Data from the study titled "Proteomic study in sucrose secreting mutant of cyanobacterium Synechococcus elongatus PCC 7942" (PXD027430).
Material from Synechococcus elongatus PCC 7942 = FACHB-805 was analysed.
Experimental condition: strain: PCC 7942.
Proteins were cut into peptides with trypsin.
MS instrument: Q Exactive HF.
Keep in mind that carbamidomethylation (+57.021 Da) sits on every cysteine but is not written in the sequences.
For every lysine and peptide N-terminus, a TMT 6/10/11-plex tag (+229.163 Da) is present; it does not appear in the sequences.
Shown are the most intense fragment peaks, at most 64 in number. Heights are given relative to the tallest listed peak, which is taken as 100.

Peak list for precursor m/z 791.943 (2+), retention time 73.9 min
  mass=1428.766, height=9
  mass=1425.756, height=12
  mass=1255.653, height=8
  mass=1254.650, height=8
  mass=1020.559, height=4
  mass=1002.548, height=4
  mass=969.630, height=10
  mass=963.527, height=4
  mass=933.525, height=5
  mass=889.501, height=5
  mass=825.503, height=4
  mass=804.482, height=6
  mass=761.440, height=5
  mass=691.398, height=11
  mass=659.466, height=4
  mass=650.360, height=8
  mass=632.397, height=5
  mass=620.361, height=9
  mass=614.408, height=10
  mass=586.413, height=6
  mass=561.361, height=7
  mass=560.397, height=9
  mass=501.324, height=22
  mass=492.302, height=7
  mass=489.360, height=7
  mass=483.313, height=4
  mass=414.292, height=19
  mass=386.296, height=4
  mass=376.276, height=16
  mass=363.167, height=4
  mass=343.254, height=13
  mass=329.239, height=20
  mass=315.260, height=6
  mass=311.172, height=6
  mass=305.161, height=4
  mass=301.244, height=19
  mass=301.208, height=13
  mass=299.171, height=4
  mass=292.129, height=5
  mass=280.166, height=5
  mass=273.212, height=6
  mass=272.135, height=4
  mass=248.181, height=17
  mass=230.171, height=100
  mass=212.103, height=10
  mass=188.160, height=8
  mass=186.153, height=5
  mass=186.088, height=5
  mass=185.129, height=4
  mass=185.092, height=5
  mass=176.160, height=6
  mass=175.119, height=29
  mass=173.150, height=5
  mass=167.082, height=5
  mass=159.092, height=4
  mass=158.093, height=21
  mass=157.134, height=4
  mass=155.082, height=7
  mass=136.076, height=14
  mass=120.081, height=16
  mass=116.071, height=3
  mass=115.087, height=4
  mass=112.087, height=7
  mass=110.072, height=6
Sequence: VYQALESIQFR - 0.99
PTMs: only the fixed ones
Elemental formula: C70[13C]4H116N17[15N]O20
Calculated monoisotopic mass: 1581.8718 Da
Matched intensity: 49%
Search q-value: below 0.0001
Protein match: Phosphoribosylamine--glycine ligase (purD, Q31PR4)
Protein's organism: Synechococcus elongatus
Observed mass: 1581.871 Da
Fragment matches: Imm-R-NH3 (112.087), Imm-F (120.081), Imm-Y (136.076), y1-NH3+ (158.093), y1+ (175.119), cleaved tag (230.171), a1+ (301.244), y2-NH3+ (305.161), b1+ (329.239), int(YQA) (363.167), b2+ (492.302), b3+ (620.361), y5+ (650.360), b4+ (691.398), b5+ (804.482), b6+ (933.525), y8+ (963.527), b7-H2O+ (1002.548), b7+ (1020.559), y10+ (1254.650), y10+ 13C (1255.653)
Likely co-fragmented peptide: LASLPNVVAIK, charge 2, m/z 792.02; its peaks: y1+ (376.276), b2+ (414.292), y2+ (489.360), b3+ (501.324), y3+ (560.397), b4+ (614.408), y4+ (659.466), b6+ (825.503), y7+ (969.630)